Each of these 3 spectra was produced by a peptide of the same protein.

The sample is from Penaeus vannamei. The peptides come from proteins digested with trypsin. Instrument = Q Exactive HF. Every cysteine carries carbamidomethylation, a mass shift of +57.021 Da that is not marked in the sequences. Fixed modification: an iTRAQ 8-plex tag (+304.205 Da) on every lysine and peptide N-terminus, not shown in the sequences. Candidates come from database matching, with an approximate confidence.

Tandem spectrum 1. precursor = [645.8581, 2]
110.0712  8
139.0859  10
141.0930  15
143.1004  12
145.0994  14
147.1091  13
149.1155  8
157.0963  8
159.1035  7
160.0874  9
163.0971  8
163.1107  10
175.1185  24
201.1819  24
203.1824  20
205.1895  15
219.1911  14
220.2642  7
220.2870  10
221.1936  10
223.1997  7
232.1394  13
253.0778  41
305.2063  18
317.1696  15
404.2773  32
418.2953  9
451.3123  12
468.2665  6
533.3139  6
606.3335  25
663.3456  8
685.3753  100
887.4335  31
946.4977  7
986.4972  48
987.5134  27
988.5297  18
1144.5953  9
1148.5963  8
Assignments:
175.1185  y1
232.1394  y2
404.2773  b1
606.3335  b3
685.3753  y6
887.4335  y8
946.4977  b6
Top hit: VSDGPWLGR
Posterior probability: 95%

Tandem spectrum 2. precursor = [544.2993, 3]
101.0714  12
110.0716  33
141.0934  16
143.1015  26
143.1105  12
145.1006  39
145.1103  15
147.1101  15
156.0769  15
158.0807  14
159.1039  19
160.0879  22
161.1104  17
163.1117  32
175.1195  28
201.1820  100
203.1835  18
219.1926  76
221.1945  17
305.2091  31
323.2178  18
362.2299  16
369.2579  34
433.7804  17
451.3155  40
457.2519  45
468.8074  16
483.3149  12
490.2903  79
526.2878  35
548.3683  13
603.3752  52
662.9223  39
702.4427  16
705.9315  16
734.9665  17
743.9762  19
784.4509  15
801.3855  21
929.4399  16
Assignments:
101.0714  immonium Q
175.1195  y1
305.2091  whole tag
362.2299  b1
457.2519  y4
490.2903  b2
603.3752  b3
702.4427  b4
801.3855  y7
929.4399  y8
Top hit: GQIVQSQEPANR
Posterior probability: 99%

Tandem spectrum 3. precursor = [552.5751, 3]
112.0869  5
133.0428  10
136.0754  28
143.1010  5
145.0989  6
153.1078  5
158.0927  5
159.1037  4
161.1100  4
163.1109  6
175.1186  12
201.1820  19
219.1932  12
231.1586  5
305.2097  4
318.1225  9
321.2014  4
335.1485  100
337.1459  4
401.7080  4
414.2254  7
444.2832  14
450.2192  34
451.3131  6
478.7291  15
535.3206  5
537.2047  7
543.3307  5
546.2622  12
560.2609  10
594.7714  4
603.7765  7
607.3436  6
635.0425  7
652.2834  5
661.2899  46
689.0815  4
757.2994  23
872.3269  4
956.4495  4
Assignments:
112.0869  immonium R-NH3
133.0428  immonium C(cam)
136.0754  immonium Y
158.0927  y1-NH3
175.1186  y1
231.1586  b1++
305.2097  whole tag
318.1225  y2-NH3
335.1485  y2
450.2192  b4++
478.7291  b5++
537.2047  y4
560.2609  b6++
594.7714  b7-H2O++
603.7765  b7++
607.3436  b2-NH3
652.2834  b8-H2O++
661.2899  b8++
757.2994  y6
872.3269  y7
956.4495  b5
Top hit: RYCDGYSDCR
Posterior probability: 99%

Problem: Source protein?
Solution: Putative basement membrane-specific heparan sulfate proteoglycan core protein-like (C7M84_024879, A0A423TZT5).

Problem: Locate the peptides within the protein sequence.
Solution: GQIVQSQEPANR (33-44), VSDGPWLGR (118-126), RYCDGYSDCR (501-510).

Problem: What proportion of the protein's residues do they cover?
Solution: Coverage = 31/690 residues = 4%.